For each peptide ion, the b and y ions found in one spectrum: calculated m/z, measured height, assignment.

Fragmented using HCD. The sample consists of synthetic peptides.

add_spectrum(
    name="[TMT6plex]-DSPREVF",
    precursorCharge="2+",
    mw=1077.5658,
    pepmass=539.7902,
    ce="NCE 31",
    msms=[(166.086, 29, "y1+"), (265.155, 8, "y2+"), (343.195, 35, "b4++"), (345.197, 53, "b1+"), (407.716, 54, "b5++"), (432.229, 24, "b2+"), (457.251, 50, "b6++"), (550.298, 2, "y4+"), (647.351, 19, "y5+"), (734.383, 100, "y6+"), (913.494, 2, "b6+")]
)

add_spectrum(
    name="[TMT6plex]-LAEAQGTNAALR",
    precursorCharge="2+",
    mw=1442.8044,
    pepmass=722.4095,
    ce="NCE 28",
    msms=[(175.119, 71, "y1+"), (288.203, 6, "y2+"), (343.254, 100, "b1+"), (359.240, 5, "y3+"), (414.291, 49, "b2+"), (430.277, 8, "y4+"), (451.246, 4, "y9++"), (614.371, 28, "b4+"), (645.368, 6, "y6+"), (702.389, 28, "y7+"), (742.430, 30, "b5+"), (830.448, 19, "y8+"), (900.499, 8, "b7+"), (901.485, 43, "y9+"), (1014.542, 8, "b8+"), (1030.528, 26, "y10+"), (1101.565, 56, "y11+"), (1156.616, 17, "b10+"), (1269.700, 21, "b11+")]
)

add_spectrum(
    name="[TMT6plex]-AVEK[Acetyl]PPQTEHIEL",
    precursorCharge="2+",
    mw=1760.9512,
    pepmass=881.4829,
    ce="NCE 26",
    msms=[(301.207, 6, "b1+"), (374.229, 1, "y3+"), (400.276, 7, "b2+"), (511.287, 20, "y4+"), (529.318, 10, "b3+"), (561.821, 3, "b8++"), (617.327, 3, "y10++"), (626.343, 1, "b9++"), (640.330, 3, "y5+"), (694.872, 100, "b10++"), (699.424, 43, "b4+"), (741.378, 4, "y6+"), (751.414, 74, "b11++"), (796.477, 4, "b5+"), (815.936, 60, "b12++"), (966.489, 2, "y8+"), (1021.588, 5, "b7+"), (1063.542, 12, "y9+"), (1122.636, 2, "b8+"), (1233.647, 3, "y10+"), (1251.678, 11, "b9+")]
)

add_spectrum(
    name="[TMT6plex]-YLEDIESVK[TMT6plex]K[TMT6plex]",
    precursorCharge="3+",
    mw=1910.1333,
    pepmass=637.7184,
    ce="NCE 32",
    msms=[(367.270, 8, "y2++"), (376.276, 17, "y1+"), (393.234, 23, "b1+"), (416.805, 8, "y3++"), (460.321, 44, "y4++"), (506.318, 11, "b2+"), (524.842, 11, "y5++"), (581.384, 100, "y6++"), (635.360, 11, "b3+"), (638.897, 20, "y7++"), (703.419, 14, "y8++"), (733.534, 6, "y2+"), (750.387, 41, "b4+"), (759.961, 25, "y9++"), (768.440, 10, "b9++"), (863.471, 5, "b5+"), (919.634, 3, "y4+"), (992.514, 8, "b6+"), (1048.677, 2, "y5+"), (1079.546, 2, "b7+"), (1178.614, 1, "b8+")]
)